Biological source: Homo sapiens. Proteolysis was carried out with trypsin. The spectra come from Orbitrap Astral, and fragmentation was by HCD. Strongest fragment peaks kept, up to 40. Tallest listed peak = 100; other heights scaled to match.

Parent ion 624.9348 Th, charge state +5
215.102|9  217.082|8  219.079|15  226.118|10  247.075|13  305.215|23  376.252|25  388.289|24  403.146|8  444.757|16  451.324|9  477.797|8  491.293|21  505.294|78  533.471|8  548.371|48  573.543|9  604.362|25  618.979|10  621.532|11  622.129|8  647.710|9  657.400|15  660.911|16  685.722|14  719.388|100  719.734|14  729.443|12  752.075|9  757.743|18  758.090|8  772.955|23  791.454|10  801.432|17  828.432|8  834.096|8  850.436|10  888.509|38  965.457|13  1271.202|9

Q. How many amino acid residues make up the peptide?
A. Length: 21 residues.

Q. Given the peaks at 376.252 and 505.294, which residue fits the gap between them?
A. Observed difference: 129.042. Matching residue: glutamate (E). Residue mass: 129.043.

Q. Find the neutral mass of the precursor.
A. 3119.638 Da, where the mass equals 5 times (m/z − 1.00728).

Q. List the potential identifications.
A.
* (tmtpro)-AEVDMDTDAPQVSHK(tmtpro)PGGEPK(tmtpro), probability 99%

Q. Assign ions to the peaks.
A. {"215.102": "internal VD", "217.082": "internal DT", "219.079": "internal DM-CO", "226.118": "internal PQ", "247.075": "internal DM", "305.215": "cleaved tag", "376.252": "b1", "403.146": "internal DTDA", "444.757": "y6^2", "451.324": "y1", "505.294": "b2", "548.371": "y2", "604.362": "b3", "621.532": "prec-NH3^5", "657.400": "internal SHK(tmtpro)", "660.911": "y7^2", "685.722": "y14^3", "719.388": "b4", "729.443": "y8^2", "757.743": "y16^3", "772.955": "y9^2", "791.454": "y5", "801.432": "y17^3", "850.436": "b5", "888.509": "y6", "965.457": "b6"}